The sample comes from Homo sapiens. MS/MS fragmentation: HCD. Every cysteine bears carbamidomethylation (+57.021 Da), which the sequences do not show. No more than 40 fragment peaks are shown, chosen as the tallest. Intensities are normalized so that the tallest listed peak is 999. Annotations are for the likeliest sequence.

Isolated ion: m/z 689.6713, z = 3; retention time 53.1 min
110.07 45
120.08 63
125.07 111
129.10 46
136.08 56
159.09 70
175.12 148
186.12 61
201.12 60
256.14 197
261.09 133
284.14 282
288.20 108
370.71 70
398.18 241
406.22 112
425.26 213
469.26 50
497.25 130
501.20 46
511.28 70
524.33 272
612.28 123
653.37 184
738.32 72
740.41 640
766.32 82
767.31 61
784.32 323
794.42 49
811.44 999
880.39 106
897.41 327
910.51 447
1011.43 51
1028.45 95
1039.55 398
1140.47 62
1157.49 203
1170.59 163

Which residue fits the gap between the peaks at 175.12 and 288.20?
The interval measures 113.08 and matches leucine or isoleucine (L/I), residue mass 113.08.

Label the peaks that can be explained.
110.07 [imm H], 159.09 [imm W], 175.12 [y1], 256.14 [a2], 261.09 [internal ME], 284.14 [b2], 288.20 [y2], 370.71 [y6++], 398.18 [b3], 406.22 [y7++], 425.26 [y3], 469.26 [a4], 497.25 [b4], 511.28 [y9-H2O++], 524.33 [y4], 612.28 [b5], 653.37 [y5], 740.41 [y6], 766.32 [b7-H2O], 784.32 [b7], 794.42 [y7-NH3], 811.44 [y7], 880.39 [b8-NH3], 897.41 [b8], 910.51 [y8], 1011.43 [b9-NH3], 1028.45 [b9], 1039.55 [y9], 1140.47 [b10-NH3], 1157.49 [b10], 1170.59 [y10]

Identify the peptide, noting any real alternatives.
PWNVDGDLMEVASEVHIR (99%)

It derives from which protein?
Ceramide kinase-like protein (CERKL, Q49MI3), residues 522 to 539.

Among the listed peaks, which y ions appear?
y1, y2, y3, y4, y5, y6, y7, y8, y9 and y10.

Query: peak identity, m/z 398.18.
The peak at m/z 398.18 is the ion b3, which here means the first 3 residues (PWN), charge 1+.

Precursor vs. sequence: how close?
Using the theoretical m/z of 689.6703, one obtains an error of +1.4 ppm.